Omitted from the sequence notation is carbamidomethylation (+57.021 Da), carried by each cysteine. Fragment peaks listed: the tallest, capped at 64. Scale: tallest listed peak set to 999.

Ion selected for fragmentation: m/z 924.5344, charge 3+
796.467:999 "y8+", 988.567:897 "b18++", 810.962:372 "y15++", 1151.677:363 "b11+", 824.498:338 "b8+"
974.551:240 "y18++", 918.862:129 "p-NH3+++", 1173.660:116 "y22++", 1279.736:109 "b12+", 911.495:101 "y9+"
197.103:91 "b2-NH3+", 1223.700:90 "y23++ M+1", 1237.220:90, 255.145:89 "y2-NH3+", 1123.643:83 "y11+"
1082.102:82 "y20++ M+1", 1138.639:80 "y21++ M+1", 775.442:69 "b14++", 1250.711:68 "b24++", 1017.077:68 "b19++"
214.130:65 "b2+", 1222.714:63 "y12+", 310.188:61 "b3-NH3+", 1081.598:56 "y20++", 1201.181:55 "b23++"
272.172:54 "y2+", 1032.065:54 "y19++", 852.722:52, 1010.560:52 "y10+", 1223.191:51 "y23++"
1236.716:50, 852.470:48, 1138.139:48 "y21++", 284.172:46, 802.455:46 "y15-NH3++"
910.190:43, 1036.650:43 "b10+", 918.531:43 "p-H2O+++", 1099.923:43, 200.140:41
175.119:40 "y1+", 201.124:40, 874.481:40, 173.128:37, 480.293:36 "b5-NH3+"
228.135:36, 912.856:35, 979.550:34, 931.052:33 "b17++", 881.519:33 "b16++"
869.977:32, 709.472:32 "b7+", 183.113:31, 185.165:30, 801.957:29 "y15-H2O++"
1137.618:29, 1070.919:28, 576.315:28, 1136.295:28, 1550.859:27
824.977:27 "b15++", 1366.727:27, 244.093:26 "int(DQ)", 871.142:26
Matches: {"GRLVAIVDVIDQNRVLVDGPLTGVPR": "almost certain"}
Mods: none; Chemical formula: C122H211N37O36; Calculated monoisotopic mass: 2770.5817 Da; Mass error: -0.1 ppm; Explained intensity: 85%; Bond coverage: 19 of 25; Residues the ladder does not order: G1-R2, V9-I10, N13-R14, P20-G23

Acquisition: The sample was sourced from Drosophila melanogaster. Experimental condition: material: ovary; genotype: transgenic Zucchini-TurboID; treatment: bait: Zucchini-TurboID; extract: streptavidin-enriched biotinylated peptides. Protease: trypsin. Mass spectrometer Orbitrap Eclipse, fragmentation HCD.